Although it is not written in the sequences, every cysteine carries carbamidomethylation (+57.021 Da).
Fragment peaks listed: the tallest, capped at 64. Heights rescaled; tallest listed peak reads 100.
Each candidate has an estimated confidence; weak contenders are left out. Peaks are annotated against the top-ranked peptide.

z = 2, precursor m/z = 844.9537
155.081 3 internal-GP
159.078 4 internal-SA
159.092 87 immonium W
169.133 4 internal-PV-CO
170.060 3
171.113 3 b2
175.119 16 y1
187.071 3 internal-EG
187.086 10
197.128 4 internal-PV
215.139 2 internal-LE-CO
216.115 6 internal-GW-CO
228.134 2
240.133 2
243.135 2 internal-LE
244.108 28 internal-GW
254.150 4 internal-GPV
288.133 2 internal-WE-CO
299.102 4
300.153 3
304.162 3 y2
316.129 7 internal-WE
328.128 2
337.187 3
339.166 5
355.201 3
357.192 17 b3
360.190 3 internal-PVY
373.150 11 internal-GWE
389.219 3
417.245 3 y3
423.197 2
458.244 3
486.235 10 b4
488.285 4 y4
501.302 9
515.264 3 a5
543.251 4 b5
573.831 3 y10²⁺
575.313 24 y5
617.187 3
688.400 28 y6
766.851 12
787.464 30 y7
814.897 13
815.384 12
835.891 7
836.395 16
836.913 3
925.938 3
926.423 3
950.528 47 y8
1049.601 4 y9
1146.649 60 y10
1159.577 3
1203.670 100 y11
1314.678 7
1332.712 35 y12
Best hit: LGWEGPVYVISALER (prob. 0.99)
Elemental formula: C79H121N19O22
Monoisotopic mass: 1687.8934 Da
Share of listed intensity explained: 80%
Backbone bonds with an ion: 13 of 14
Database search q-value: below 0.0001
Source protein: GTPase Obg (obg, Q9HVL8)
Protein's organism: Pseudomonas aeruginosa

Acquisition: The sample derives from Pseudomonas aeruginosa PAO1. Recorded for this sample: material: cells; medium: M9 minimal medium; time: 16 h (mid-log phase). The sample was digested using trypsin. The measurements were made on Q Exactive.